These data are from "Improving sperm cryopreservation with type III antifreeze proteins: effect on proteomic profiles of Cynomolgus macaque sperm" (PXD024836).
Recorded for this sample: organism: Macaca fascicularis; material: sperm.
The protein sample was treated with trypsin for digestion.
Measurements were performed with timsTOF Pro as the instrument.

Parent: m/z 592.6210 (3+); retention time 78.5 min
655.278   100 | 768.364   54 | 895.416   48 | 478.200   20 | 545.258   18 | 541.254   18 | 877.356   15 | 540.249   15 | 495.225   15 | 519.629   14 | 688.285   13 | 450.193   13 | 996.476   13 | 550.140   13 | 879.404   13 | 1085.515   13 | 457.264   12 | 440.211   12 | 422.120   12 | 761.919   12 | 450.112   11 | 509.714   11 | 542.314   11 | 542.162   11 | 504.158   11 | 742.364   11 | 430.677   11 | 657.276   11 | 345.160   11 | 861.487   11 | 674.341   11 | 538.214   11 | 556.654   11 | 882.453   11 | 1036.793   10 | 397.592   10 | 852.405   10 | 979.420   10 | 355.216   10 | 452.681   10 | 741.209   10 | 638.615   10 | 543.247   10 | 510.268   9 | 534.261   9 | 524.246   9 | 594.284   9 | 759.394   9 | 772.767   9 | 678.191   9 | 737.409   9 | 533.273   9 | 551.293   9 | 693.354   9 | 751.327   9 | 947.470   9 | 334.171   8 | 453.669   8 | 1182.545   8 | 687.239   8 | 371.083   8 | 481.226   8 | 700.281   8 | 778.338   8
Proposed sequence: HAK[Carbamyl]DVVSDLIDSFMR 0.30 or [Carbamyl]-HAKDVVSDLIDSFMR 0.10
Observed mass: 1774.841 Da
Interpreted peaks, assuming the first:
b4-NH3+ 478.200
b4+ 495.225
y4+ 540.249
b5+ 594.284
y5+ 655.278
b6+ 693.354
y6-NH3+ 751.327
y6+ 768.364
b8+ 895.416
y8+ 996.476